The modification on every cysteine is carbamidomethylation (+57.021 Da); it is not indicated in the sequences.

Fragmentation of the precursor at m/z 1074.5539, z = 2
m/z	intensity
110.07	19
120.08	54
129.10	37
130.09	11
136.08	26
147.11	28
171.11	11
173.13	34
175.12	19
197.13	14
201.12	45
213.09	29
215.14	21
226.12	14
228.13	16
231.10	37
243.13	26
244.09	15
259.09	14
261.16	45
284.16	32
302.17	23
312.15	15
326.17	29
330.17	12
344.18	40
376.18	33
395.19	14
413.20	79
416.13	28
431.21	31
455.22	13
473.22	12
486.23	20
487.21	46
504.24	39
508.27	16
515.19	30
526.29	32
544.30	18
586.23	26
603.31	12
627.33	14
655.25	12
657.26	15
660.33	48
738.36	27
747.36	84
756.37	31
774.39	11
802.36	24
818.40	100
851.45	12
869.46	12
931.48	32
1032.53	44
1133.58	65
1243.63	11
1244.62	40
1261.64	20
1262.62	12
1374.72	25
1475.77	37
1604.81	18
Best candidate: SLTELETLQTTIASGVQN(deam)NK
Conf.: very likely, 95%
Elemental formula: C90H154N24O36 | Calculated monoisotopic mass: 2147.0958 Da | Mass error: -1.2 ppm | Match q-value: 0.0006 | Order taken from the database: S1-L2
Labelled peaks:
818.40 y8+
747.36 y7+
413.20 b4-H2O+
1133.58 y11+
660.33 y6+
487.21 y4-NH3+
261.16 y2+
201.12 b2+
1032.53 y10+
1244.62 y12-NH3+
344.18 int LTE
504.24 y4+
231.10 int TE
129.10 y1-H2O+
1475.77 y14+
173.13 a2+
376.18 y3+
931.48 y9+
526.29 b5-H2O+
284.16 b3-H2O+
431.21 b4+
756.37 b7-H2O+
213.09 int TE-H2O
326.17 int LTE-H2O
147.11 y1+
243.13 int EL
1374.72 y13+
302.17 b3+
215.14 int LT
486.23 y4-H2O+
1261.64 y12+
544.30 b5+
1604.81 y15+
228.13 int VQ
244.09 int QN(deam)
197.13 int LT-H2O
869.46 b8-H2O+
603.31 y5+
473.22 int TELE
130.09 y1-NH3+
774.39 b7+
1243.63 y12-H2O+

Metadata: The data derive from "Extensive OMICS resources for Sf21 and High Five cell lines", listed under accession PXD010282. Organisms in this study: Spodoptera frugiperda and Trichoplusia ni. The protease used was trypsin. Fragment peaks have been charge-reduced to 1+ wherever their charge could be determined.